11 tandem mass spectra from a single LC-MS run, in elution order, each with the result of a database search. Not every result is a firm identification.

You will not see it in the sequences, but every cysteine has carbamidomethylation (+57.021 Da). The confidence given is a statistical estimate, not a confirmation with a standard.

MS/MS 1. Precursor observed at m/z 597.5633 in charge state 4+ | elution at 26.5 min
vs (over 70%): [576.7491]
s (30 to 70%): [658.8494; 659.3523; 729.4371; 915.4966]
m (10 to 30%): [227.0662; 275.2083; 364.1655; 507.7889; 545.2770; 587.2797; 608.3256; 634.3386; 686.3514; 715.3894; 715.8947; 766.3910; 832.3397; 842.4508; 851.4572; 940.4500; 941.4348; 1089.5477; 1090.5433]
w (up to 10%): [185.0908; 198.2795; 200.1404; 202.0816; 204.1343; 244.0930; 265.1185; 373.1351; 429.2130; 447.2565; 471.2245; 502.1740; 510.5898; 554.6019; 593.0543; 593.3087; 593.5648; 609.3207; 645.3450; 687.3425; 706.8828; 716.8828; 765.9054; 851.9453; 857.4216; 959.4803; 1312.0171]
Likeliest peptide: KGTENGVNGTLTSNVADSPRNKK (confidence 90%)
Molecular formula: C97H167N33O37; Theoretical neutral mass: 2386.2201 Da; Bonds covered: 10 of 22; Organism: Homo sapiens
Fragment matches: 185.09 internal SP, 202.08 internal SN, 244.09 internal EN, 275.21 y2, 429.21 b9^2, 471.22 b10-NH3^2, 507.79 y9^2, 587.28 b6, 593.05 parent-H2O^4, 593.31 parent-NH3^4, 593.56 parent-NH3^4 isotope, 608.33 y11^2, 658.85 y12^2, 659.35 y12^2 isotope, 686.35 b7, 687.34 b14^2, 706.88 y13-NH3^2, 715.39 y13^2, 715.89 y13^2 isotope, 729.44 y6, 765.91 y14^2, 842.45 y16-H2O^2, 851.46 y16^2, 857.42 b9, 915.50 y8, 940.45 b10-H2O, 941.43 b10-NH3

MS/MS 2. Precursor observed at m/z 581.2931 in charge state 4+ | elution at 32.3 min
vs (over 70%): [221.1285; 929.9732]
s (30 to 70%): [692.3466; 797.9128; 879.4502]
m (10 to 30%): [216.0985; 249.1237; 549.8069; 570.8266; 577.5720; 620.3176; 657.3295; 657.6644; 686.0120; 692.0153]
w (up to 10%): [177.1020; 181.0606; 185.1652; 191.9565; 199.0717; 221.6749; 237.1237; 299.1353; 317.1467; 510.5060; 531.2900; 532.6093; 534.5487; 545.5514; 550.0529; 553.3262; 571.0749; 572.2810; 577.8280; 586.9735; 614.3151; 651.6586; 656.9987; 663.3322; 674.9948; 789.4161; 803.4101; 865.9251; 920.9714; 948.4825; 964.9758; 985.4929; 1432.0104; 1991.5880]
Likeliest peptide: TFSQTYSLTCHRRLHTGEK (confidence 60%); else something else (confidence 40%)
Fragment matches: 216.10 internal SQ, 221.13 a2, 249.12 b2, 299.14 internal SQT-H2O, 317.15 internal SQT, 620.32 y15^3, 692.02 y17^3, 692.35 y17^3 isotope, 797.91 y13^2, 879.45 y14^2, 920.97 y15-H2O^2, 929.97 y15^2, 985.49 y16-NH3^2

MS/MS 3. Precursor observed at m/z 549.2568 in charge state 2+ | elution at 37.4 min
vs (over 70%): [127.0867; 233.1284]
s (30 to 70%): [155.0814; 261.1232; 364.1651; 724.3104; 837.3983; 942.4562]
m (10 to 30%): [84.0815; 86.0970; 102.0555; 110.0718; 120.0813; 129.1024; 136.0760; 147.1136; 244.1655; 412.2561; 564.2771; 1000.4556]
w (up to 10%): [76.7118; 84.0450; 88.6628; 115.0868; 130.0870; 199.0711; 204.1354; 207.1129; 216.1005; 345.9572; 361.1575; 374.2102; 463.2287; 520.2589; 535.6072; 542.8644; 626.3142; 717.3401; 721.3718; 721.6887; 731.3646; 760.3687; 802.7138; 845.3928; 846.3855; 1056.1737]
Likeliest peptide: PYICTVCGK (confidence 80%); else PYLCTVCGK (confidence 10%)
Mass alone cannot separate the I and L versions.
Fragment matches, assuming the first: 84.08 imm. K-NH3, 86.10 imm. L/I, 129.10 y1-H2O, 130.09 y1-NH3, 136.08 imm. Y, 147.11 y1, 204.14 y2, 233.13 a2, 261.12 b2, 364.17 y3, 374.21 b3, 463.23 y4, 564.28 y5, 724.31 y6, 837.40 y7, 1000.46 y8

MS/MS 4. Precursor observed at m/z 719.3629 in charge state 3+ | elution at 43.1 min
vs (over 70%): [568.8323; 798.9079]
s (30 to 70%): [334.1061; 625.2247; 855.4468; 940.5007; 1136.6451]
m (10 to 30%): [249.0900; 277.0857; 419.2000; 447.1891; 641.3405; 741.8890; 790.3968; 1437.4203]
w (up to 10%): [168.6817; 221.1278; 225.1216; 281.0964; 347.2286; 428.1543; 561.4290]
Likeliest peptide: M(+15.99)EGLLNGSSDPHQSRLASIK (confidence 90%)
Molecular formula: C89H150N28O32S; Theoretical neutral mass: 2155.0692 Da; Bonds covered: 7 of 19; Organism: Homo sapiens
Fragment matches: 249.09 a2, 277.09 b2, 334.11 b3, 347.23 y3, 447.19 b4, 568.83 y10^2, 741.89 y14^2, 790.40 y15-NH3^2, 798.91 y15^2, 855.45 y16^2, 940.50 y18^2, 1136.65 y10

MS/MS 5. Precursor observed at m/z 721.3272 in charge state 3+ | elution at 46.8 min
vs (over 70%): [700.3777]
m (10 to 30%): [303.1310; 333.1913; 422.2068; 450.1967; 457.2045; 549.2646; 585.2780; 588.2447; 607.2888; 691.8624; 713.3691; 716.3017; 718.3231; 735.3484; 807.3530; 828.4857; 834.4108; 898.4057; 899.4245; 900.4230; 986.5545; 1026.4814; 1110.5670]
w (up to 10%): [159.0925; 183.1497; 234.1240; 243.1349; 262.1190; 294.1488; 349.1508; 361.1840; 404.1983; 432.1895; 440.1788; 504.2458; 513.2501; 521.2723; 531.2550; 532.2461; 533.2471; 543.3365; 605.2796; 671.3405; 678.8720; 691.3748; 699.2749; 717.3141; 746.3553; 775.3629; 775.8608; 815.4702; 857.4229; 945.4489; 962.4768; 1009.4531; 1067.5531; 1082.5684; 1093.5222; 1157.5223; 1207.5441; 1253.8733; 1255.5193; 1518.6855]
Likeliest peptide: TSNFVPSSANMQYQGQQM(+15.99)K (confidence 99%)
Molecular formula: C90H140N26O32S2; Theoretical neutral mass: 2160.9568 Da; Bonds covered: 10 of 18; Organism: Homo sapiens
Fragment matches: 294.15 y2, 303.13 b3, 349.15 internal SNF, 404.20 y3-H2O, 422.21 y3, 432.19 b4-H2O, 450.20 b4, 457.20 internal PSSAN, 521.27 a5, 531.26 b5-H2O, 532.25 b5-NH3, 533.25 y4-NH3, 549.26 b5, 588.24 internal PSSANM, 607.29 y5, 718.32 y6-NH3, 735.35 y6, 775.36 y14-CH4SO^2, 807.35 y14^2, 834.41 y7-CH4SO, 898.41 y7, 962.48 y8-CH4SO, 1009.45 y8-NH3, 1026.48 y8, 1157.52 y9

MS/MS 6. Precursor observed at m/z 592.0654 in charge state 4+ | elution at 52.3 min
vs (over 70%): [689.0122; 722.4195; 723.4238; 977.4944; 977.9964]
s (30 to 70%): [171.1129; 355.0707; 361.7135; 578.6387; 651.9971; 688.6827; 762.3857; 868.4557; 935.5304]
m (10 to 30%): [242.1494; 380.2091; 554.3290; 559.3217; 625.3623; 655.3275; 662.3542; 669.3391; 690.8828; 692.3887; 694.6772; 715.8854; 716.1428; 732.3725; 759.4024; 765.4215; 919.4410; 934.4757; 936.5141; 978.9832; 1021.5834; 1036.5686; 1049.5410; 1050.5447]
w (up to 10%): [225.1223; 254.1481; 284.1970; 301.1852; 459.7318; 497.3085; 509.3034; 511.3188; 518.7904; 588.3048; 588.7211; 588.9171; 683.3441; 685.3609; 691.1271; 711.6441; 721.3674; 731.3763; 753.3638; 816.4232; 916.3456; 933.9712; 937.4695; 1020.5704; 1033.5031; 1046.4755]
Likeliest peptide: AVLQSMSGRDGNITGIQQFSKK (confidence 90%)
Molecular formula: C100H169N31O33S; Theoretical neutral mass: 2364.2220 Da; Bonds covered: 9 of 21; Organism: Homo sapiens
Fragment matches: 171.11 b2, 284.20 b3, 509.30 y4, 518.79 y9^2, 652.00 y18^3, 694.68 y19^3, 732.37 y20^3, 765.42 y6, 816.42 y15-NH3^2, 868.46 y16^2, 933.97 y17^2, 934.48 y17^2 isotope, 935.53 y8, 977.49 y18^2, 978.00 y18^2 isotope, 1036.57 y9

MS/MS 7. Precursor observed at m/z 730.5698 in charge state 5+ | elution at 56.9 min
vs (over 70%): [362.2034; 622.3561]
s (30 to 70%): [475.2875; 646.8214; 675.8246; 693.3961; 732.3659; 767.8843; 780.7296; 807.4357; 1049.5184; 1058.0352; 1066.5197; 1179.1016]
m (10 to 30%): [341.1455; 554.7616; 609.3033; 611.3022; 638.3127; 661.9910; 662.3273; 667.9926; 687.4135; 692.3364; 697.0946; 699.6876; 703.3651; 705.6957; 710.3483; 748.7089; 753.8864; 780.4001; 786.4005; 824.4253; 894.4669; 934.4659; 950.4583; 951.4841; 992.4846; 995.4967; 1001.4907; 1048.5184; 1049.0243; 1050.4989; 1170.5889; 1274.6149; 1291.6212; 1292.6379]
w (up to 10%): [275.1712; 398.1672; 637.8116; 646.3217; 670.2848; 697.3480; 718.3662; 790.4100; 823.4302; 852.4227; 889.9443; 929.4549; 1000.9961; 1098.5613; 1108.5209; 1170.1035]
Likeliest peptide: LEPTQGHRTSENLALTGVDHSLPQDGSNAFISQK selected as M+1 (confidence 90%)
Molecular formula: C155H247N47O55; Theoretical neutral mass: 3646.7976 Da; Bonds covered: 16 of 33; Organism: Homo sapiens
Fragment matches: 275.17 y2, 341.15 internal PQD, 362.20 y3, 398.17 internal PQDG, 475.29 y4, 622.36 y5, 646.32 y12^2, 646.82 y12^2 isotope, 675.82 b12^2, 693.40 y6, 732.37 b13^2, 748.71 b21^3, 767.88 b14^2, 786.40 b22^3, 790.41 y7-NH3, 807.44 y7, 824.43 b15^2, 894.47 y8, 934.47 y9-NH3, 950.46 y18^2, 951.48 y9, 1001.00 y19^2, 1001.49 y19^2 isotope, 1049.02 y20-NH3^2, 1049.52 y20-NH3^2 isotope, 1066.52 y10, 1170.59 b22-NH3^2, 1179.10 b22^2, 1291.62 y12

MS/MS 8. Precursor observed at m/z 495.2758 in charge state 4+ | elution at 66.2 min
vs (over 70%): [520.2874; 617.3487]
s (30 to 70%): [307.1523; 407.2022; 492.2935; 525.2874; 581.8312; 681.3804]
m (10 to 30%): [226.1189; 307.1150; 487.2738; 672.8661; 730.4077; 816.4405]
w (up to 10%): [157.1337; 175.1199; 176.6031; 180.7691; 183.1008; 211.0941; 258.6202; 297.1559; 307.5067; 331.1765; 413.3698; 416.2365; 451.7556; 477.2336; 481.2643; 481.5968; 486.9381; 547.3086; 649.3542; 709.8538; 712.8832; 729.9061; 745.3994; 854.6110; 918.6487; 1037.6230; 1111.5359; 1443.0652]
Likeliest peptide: RYSIPQAIFAQRVLCR (confidence 99%)
Molecular formula: C88H144N28O22S; Theoretical neutral mass: 1977.0731 Da; Bonds covered: 10 of 15
Fragment matches: 175.12 y1, 226.12 internal PQ, 297.16 internal PQA, 407.20 b3, 416.24 y6^2, 451.76 y7^2, 486.94 y12^3, 492.29 a4, 520.29 b4, 525.29 y8^2, 547.31 y4, 581.83 y9^2, 617.35 b5, 672.87 y11-NH3^2, 681.38 y11^2, 729.91 y12^2, 745.40 b6, 816.44 b7

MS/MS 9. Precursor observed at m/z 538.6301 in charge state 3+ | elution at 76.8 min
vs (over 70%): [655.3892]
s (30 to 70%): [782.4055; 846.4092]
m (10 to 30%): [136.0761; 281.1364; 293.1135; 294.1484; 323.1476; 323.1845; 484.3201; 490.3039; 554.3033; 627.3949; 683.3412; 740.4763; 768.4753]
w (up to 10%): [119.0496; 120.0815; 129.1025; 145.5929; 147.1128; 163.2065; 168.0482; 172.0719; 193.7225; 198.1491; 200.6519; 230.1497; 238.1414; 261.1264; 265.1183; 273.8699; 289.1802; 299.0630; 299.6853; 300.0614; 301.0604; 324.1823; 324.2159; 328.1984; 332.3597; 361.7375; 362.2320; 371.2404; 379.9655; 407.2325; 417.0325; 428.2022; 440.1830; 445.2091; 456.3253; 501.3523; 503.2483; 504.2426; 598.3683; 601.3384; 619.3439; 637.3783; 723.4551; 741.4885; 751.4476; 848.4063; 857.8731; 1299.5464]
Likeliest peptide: RLTLNGIYEFIM(+15.99)K (confidence 99%)
Molecular formula: C74H120N18O20S; Theoretical neutral mass: 1612.8647 Da; Bonds covered: 10 of 12; Organism: Homo sapiens
Fragment matches: 120.08 imm. F, 129.10 y1-H2O, 136.08 imm. Y, 147.11 y1, 172.07 internal NG, 230.15 y2-CH4SO, 261.13 internal IM(+15.99), 265.12 internal YE-CO, 293.11 internal YE, 294.15 y2, 299.69 b5^2, 328.20 b6^2, 371.24 b3, 407.23 y3, 440.18 internal YEF, 484.32 b4, 490.30 y4-CH4SO, 554.30 y4, 598.37 b5, 619.34 y5-CH4SO, 627.39 a6, 637.38 b6-H2O, 655.39 b6, 683.34 y5, 740.48 a7, 751.45 b7-NH3, 768.48 b7, 782.41 y6-CH4SO, 846.41 y6

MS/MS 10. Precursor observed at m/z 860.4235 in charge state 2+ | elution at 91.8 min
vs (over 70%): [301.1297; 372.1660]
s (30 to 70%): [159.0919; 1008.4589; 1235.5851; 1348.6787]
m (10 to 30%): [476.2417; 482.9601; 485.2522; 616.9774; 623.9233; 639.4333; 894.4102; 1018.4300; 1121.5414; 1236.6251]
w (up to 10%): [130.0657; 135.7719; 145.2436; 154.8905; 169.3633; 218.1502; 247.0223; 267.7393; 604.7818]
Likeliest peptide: (+43.01)-AWALNLNGFDVEEAK (confidence 99%)
Molecular formula: C77H114N20O25; Theoretical neutral mass: 1718.8264 Da; Bonds covered: 8 of 14; Organism: Homo sapiens
Fragment matches: 159.09 imm. W, 218.15 y2, 301.13 b2, 372.17 b3, 476.24 y4, 485.25 b4, 894.41 y8, 1008.46 y9, 1121.54 y10, 1235.59 y11, 1348.68 y12

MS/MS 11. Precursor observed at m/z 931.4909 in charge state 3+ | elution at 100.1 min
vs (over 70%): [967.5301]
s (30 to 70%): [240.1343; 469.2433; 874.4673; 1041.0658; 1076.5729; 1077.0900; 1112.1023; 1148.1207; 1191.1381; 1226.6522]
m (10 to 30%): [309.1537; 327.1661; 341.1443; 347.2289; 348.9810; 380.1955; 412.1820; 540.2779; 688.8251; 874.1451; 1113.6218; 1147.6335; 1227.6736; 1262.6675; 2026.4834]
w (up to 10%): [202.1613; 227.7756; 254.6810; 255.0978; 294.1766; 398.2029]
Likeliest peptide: (+43.01)-EPAASAAAFPSQRTSWGFLQSLVSIK (confidence 90%)
Molecular formula: C126H194N34O38; Theoretical neutral mass: 2791.4293 Da; Bonds covered: 8 of 25; Organism: Homo sapiens
Fragment matches: 240.13 internal PAA, 327.17 internal PAAS, 341.14 b3, 347.23 y3, 398.20 internal PAASA, 412.18 b4, 469.24 internal PAASAA, 967.53 y17^2, 1041.07 y18^2, 1076.57 y19^2, 1112.10 y20^2, 1147.63 y21^2, 1191.14 y22^2, 1226.65 y23^2

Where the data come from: Material from Homo sapiens was analysed. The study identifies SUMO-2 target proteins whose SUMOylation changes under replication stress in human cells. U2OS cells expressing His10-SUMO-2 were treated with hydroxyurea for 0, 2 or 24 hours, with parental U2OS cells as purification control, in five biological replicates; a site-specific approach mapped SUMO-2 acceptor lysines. Sample details: strain: U2OS; extract: His10-SUMO-2 conjugate purification (denaturing). The proteins underwent trypsin digestion. Fragmentation used: HCD.